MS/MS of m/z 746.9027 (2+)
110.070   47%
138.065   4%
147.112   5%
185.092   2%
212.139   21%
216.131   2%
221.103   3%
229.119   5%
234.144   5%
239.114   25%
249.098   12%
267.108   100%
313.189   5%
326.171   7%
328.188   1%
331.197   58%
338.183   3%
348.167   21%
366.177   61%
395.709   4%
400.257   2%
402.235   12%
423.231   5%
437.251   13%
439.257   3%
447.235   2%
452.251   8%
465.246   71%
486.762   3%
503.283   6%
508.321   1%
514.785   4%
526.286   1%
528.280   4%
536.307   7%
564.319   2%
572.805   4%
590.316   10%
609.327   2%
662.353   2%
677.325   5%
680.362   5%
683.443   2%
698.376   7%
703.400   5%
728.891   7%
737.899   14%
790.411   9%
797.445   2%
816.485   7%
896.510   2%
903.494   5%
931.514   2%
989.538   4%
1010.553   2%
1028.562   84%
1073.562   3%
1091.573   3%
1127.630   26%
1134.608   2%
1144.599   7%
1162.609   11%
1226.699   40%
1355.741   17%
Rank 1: HEVVPDILSTAPSK
Confidence: 99%
Molecular formula: C66H109N17O22
Calculated monoisotopic mass: 1491.7933 Da
Cleavages seen: 13 of 13
Peak identities:
110.070   47% imm. H
138.065   4% unknown
147.112   5% y1
185.092   2% internal PS
212.139   21% unknown
216.131   2% unknown
221.103   3% unknown
229.119   5% internal EV
234.144   5% y2
239.114   25% a2
249.098   12% b2-18
267.108   100% b2
313.189   5% y3-18
326.171   7% internal PDI
328.188   1% internal EVV
331.197   58% y3
338.183   3% a3
348.167   21% b3-18
366.177   61% b3
395.709   4% b7(2+)
400.257   2% unknown
402.235   12% y4
423.231   5% unknown
437.251   13% a4
439.257   3% internal PDIL
447.235   2% b4-18
452.251   8% b8(2+)
465.246   71% b4
486.762   3% b9-18(2+)
503.283   6% y5
508.321   1% unknown
514.785   4% y10(2+)
526.286   1% internal PDILS
528.280   4% unknown
536.307   7% unknown
564.319   2% y11(2+)
572.805   4% b11-18(2+)
590.316   10% y6
609.327   2% unknown
662.353   2% unknown
677.325   5% b6
680.362   5% unknown
683.443   2% unknown
698.376   7% unknown
703.400   5% y7
728.891   7% unknown
737.899   14% p-18(2+)
790.411   9% b7
797.445   2% unknown
816.485   7% y8
896.510   2% unknown
903.494   5% b8
931.514   2% y9
989.538   4% unknown
1010.553   2% y10-18
1028.562   84% y10
1073.562   3% b10-18
1091.573   3% b10
1127.630   26% y11
1134.608   2% a11
1144.599   7% b11-18
1162.609   11% b11
1226.699   40% y12
1355.741   17% y13

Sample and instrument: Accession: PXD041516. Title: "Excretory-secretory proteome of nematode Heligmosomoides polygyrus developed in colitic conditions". The analysed material came from Heligmosomoides polygyrus bakeri. Sample conditions: material: excretory-secretory products; time: L4 stage (6 days post infection). Proteolysis: trypsin. Mass spectrometer used: LTQ Orbitrap Elite.